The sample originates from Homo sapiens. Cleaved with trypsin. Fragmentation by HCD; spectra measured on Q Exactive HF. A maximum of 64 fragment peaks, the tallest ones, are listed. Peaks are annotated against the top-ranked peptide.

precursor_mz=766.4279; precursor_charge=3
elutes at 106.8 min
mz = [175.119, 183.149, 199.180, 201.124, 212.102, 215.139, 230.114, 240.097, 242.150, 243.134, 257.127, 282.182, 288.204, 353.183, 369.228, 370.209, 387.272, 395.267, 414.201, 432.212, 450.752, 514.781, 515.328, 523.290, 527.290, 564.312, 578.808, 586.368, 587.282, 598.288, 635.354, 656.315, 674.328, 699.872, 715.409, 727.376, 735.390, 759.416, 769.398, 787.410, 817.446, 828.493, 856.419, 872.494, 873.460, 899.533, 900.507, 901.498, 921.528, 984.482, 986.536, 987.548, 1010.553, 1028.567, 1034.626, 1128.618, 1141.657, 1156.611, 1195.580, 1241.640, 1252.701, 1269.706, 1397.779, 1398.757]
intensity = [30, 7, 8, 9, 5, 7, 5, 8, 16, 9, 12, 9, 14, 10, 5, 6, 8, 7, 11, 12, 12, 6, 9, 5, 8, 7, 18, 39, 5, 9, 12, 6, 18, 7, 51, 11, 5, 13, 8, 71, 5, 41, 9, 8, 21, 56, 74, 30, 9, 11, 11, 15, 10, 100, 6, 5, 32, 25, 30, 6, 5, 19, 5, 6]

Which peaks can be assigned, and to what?
1028.567 → b9
900.507 → b8
787.410 → b7
899.533 → y8
715.409 → y6
828.493 → y7
586.368 → y5
1141.657 → y10
175.119 → y1
1156.611 → b10
1269.706 → b11
674.328 → b6
578.808 → b10++
242.150 → int. LQ
288.204 → y2
759.416 → a7
450.752 → b8++
635.354 → b11++
257.127 → int. QQ
1010.553 → b9-H2O
201.124 → int. SI
243.134 → int. LE
515.328 → y4
769.398 → b7-H2O
387.272 → y3
872.494 → a8
699.872 → b12++
215.139 → int. LE-CO
370.209 → int. LQQ
656.315 → b6-H2O
1398.757 → b12
514.781 → b9++
1128.618 → a10
1397.779 → y12
735.390 → b13++
1252.701 → y11-NH3

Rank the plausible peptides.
{"RPDFASILQQLEALEAQVLR": "99%"}

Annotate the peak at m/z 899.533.
m/z 899.533 is identified as y8, representing the last 8 residues (ALEAQVLR), charge 1+.

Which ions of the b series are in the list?
b6, b7, b8, b9, b10, b11, b12 and b13.

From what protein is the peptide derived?
Mitogen-activated protein kinase kinase kinase 11 (MAP3K11, Q16584), residues 366 to 385.

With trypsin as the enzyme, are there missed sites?
Zero.